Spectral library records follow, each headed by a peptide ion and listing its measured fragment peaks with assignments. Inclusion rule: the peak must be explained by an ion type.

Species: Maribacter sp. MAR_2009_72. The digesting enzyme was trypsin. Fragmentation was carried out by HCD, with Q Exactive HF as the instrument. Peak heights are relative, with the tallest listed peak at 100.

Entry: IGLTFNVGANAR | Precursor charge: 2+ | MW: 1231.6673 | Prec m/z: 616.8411
Ion m/z,Relative intensity [%],Annotation
86.097,100,L/I immonium
87.056,4,N immonium
101.071,3,internal-GA-CO
120.081,43,F immonium
129.066,3,internal-GA
143.118,3,a2
158.093,2,y1-NH3
171.113,6,b2
175.119,12,y1
187.144,3,internal-LT-CO
197.129,3,internal-LT-H2O
215.140,4,internal-LT
221.129,3,internal-TF-CO
228.135,3,internal-VGA
249.125,2,internal-TF
254.151,2,internal-GLT-H2O
272.161,3,internal-GLT
488.257,17,y5
587.325,8,y6
684.341,2,y7-NH3
701.367,12,y7
848.437,10,y8
949.482,9,y9
1119.588,3,y11
Match probability: 99%

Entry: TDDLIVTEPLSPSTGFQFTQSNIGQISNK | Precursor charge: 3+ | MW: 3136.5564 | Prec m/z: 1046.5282
Ion m/z,Relative intensity [%],Annotation
221.129,23,internal-FT-CO
249.123,29,internal-FT
261.156,26,y2
298.177,20,internal-PLS
332.109,64,b3
342.202,21,internal-DLI
348.188,100,y3
445.193,87,b4
461.274,43,y4
530.280,27,a5
540.270,17,b5-H2O
558.277,57,b5
646.353,96,y6
759.429,25,y7
869.426,39,b8-H2O
873.486,32,y8
887.432,29,b8
960.511,65,y9
966.469,29,b9-H2O
977.494,45,y18++
1021.010,22,y19++
1071.541,20,y10-NH3
1088.555,32,y10
1117.560,18,y21-NH3++
1126.075,50,y21++
1189.610,50,y11
1336.694,47,y12
1447.720,16,y13-NH3
1464.748,17,y13
1465.739,18,y13 iso1
1668.816,23,y15
1953.939,15,y18
Match probability: 99%